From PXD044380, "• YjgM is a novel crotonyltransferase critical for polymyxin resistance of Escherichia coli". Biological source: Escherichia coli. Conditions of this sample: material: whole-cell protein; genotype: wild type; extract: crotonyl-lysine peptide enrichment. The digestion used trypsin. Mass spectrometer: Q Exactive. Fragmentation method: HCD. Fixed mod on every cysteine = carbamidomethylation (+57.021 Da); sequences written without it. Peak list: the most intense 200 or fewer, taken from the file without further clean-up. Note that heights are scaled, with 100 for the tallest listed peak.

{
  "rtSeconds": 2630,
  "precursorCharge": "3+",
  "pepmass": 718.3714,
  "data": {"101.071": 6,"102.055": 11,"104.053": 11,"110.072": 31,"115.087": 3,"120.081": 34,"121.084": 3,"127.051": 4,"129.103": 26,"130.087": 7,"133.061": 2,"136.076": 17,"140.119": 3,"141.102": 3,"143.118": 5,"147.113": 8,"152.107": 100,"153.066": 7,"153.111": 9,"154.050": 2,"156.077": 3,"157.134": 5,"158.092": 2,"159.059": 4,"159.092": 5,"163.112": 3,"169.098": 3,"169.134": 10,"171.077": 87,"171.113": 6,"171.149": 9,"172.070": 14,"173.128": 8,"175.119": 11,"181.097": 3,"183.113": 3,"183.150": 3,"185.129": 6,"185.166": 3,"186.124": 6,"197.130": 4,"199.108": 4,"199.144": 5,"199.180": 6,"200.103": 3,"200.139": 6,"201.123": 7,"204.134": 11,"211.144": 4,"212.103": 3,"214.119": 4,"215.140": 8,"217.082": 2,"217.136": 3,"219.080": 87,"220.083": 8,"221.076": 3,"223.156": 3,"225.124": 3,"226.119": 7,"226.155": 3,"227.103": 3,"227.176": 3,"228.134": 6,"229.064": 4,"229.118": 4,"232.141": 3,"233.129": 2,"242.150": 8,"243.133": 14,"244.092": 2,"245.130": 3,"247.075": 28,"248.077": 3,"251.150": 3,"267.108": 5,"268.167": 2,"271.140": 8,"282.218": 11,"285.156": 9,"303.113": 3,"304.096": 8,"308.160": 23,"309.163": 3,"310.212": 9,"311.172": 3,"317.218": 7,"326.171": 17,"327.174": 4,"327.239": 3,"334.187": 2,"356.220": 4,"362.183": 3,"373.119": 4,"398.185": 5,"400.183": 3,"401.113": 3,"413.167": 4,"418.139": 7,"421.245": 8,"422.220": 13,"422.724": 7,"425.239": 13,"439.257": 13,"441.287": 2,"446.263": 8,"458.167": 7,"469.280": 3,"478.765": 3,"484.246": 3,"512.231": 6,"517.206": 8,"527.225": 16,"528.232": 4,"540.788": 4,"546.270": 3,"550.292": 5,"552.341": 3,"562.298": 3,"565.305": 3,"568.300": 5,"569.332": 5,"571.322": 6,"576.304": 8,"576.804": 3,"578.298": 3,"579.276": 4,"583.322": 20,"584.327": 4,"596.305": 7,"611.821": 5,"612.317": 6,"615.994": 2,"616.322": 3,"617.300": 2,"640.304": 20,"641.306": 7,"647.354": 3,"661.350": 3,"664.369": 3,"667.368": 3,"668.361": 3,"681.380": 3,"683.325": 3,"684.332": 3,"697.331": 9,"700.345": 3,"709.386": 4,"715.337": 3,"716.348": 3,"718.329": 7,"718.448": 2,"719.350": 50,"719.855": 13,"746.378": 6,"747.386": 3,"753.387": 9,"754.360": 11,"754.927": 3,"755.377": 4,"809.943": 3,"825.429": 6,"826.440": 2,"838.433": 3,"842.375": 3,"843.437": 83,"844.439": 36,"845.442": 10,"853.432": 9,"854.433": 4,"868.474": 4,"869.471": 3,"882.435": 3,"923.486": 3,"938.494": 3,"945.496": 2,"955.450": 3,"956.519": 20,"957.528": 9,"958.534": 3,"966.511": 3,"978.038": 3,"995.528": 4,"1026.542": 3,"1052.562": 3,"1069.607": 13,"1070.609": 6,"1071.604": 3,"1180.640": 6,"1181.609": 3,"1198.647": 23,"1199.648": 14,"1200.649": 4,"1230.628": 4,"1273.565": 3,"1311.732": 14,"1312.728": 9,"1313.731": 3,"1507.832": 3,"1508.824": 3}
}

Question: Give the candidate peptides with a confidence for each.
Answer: DMGNVEK[Crotonyl]IELLPYHELGK [99%]

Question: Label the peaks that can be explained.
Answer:
* 147.113 = y1
* 204.134 = y2
* 317.218 = y3
* 446.263 = y4
* 583.322 = y5
* 746.378 = y6
* 843.437 = y7
* 422.220 = y7 2+
* 956.519 = y8
* 478.765 = y8 2+
* 1069.607 = y9
* 1198.647 = y10
* 1311.732 = y11
* 247.075 = b2
* 304.096 = b3
* 418.139 = b4
* 517.206 = b5
* 842.375 = b7
* 955.450 = b8
* 129.103 = y1-H2O
* 130.087 = y1-NH3
* 186.124 = y2-H2O
* 565.305 = y5-H2O
* 825.429 = y7-H2O
* 1180.640 = y10-H2O
* 1181.609 = y10-NH3
* 809.943 = y13-H2O 2+
* 945.496 = y16-NH3 2+
* 229.064 = b2-H2O
* 401.113 = b4-NH3
* 219.080 = a2
* 271.140 = internal-GNV
* 303.113 = internal-MGN
* 356.220 = internal-IEL
* 398.185 = internal-PYH
* 400.183 = internal-GNVE
* 421.245 = internal-EK[Crotonyl]I-H2O
* 425.239 = internal-VEK[Crotonyl]
* 439.257 = internal-EK[Crotonyl]I
* 527.225 = internal-PYHE
* 552.341 = internal-K[Crotonyl]IEL
* 568.300 = internal-EK[Crotonyl]IE
* 640.304 = internal-PYHEL
* 697.331 = internal-PYHELG
* 102.055 = E immonium
* 104.053 = M immonium
* 110.072 = H immonium
* 136.076 = Y immonium
* 220.083 = a2 isotope
* 248.077 = b2 isotope
* 422.724 = y7 2+ isotope
* 528.232 = internal-PYHE isotope
* 584.327 = y5 isotope
* 641.306 = internal-PYHEL isotope
* 747.386 = y6 isotope
* 826.440 = y7-H2O isotope
* 844.439 = y7 isotope
* 845.442 = y7 2nd isotope
* 957.528 = y8 isotope
* 958.534 = y8 2nd isotope
* 1070.609 = y9 isotope
* 1071.604 = y9 2nd isotope
* 1199.648 = y10 isotope
* 1200.649 = y10 2nd isotope
* 1312.728 = y11 isotope
* 1313.731 = y11 2nd isotope